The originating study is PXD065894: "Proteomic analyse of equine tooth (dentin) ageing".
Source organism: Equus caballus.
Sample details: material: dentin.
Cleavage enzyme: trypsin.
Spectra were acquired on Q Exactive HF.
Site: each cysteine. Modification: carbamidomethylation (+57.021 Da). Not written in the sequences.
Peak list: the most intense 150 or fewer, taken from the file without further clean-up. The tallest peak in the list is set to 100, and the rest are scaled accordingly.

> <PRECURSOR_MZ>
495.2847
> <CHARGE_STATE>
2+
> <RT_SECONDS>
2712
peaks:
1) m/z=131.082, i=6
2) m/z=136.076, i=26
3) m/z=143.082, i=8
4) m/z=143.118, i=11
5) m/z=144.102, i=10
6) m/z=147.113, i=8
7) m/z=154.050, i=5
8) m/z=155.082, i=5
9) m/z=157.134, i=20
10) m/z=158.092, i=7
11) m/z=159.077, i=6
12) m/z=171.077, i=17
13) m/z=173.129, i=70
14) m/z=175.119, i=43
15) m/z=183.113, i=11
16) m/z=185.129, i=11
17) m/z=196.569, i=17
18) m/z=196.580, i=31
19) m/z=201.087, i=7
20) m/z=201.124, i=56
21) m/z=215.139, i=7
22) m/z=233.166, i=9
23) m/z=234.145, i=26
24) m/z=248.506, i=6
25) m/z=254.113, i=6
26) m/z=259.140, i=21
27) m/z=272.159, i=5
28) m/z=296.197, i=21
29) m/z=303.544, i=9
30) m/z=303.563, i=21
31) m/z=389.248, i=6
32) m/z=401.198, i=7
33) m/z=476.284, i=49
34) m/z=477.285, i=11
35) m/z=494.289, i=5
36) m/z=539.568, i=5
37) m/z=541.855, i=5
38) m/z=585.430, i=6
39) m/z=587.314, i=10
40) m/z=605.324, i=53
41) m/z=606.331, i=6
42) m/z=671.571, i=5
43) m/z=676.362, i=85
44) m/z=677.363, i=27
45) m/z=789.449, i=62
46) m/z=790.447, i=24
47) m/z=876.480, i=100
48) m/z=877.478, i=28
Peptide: ISLAQ[Deamidated]SLTR (almost certain)
Formula: C42H76N12O15 | Calculated mass: 988.5553 Da | Share of listed intensity explained: 74% | Cleavages seen: 7 of 8 | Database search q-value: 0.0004 | From protein: Complement C3 (C3, A0A9L0RG95) | Taxon: Equus caballus | Measured neutral mass: 988.555 Da | Residues whose order the peaks leave open: L7-T8
Assigned peaks:
175.119: y1
389.248: y3
476.284: y4
605.324: y5
676.362: y6
789.449: y7
876.480: y8
201.124: b2
158.092: y1-NH3
259.140: y2-NH3
587.314: y5-H2O
183.113: b2-H2O
296.197: b3-H2O
173.129: a2
157.134: LA-CO internal
185.129: LA internal
201.087: AQ[Deamidated] internal
215.139: LT internal
272.159: SLA internal
477.285: y4 isotope
606.331: y5 isotope
677.363: y6 isotope
790.447: y7 isotope
877.478: y8 isotope